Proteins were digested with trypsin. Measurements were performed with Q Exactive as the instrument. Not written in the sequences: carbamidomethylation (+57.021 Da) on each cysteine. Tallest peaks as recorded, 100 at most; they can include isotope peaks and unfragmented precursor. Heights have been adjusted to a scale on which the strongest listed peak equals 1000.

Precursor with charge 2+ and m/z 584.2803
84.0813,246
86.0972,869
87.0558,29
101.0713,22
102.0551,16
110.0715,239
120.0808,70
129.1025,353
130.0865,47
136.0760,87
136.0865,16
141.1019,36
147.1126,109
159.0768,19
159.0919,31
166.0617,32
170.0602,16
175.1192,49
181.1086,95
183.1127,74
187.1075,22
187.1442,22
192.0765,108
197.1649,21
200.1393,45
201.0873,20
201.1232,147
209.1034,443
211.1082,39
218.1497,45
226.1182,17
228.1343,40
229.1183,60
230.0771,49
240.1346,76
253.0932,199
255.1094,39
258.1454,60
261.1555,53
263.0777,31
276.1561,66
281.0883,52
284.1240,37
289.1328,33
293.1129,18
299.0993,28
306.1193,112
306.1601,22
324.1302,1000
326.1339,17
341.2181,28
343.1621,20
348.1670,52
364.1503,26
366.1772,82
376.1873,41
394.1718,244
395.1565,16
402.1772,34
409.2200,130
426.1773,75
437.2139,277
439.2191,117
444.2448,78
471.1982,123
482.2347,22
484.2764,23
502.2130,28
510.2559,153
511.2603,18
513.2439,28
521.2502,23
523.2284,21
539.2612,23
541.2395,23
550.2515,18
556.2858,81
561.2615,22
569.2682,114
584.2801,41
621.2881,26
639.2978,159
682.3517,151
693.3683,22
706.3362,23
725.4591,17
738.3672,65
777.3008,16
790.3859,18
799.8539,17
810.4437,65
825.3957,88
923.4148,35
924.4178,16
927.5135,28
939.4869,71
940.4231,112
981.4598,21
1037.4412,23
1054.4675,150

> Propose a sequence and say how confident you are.
* INDSVEAYEK - 0.99

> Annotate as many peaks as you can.
147.1126 y1, 276.1561 y2, 439.2191 y3, 510.2559 y4, 639.2978 y5, 738.3672 y6, 825.3957 y7, 940.4231 y8, 1054.4675 y9, 228.1343 b2, 343.1621 b3, 129.1025 y1-H2O, 130.0865 y1-NH3, 258.1454 y2-H2O, 621.2881 y5-H2O, 1037.4412 y9-NH3, 211.1082 b2-NH3, 326.1339 b3-NH3, 200.1393 a2, 584.2801 precursor(2+), 364.1503 int. EAY, 84.0813 imm K-NH3, 86.0972 imm L/I, 87.0558 imm N, 102.0551 imm E, 136.0760 imm Y, 511.2603 y4 M+1

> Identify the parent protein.
Tetratricopeptide repeat protein (FUT82_15070, A0A0B7GWD4, Treponema phagedenis), residues 403 to 412.

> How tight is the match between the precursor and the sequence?
That is an error of +0.4 ppm, since the calculated m/z is 584.2800.

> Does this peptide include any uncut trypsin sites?
No, none.

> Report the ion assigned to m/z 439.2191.
It is y3 at m/z 439.2191: the last 3 residues (YEK), charge 1+.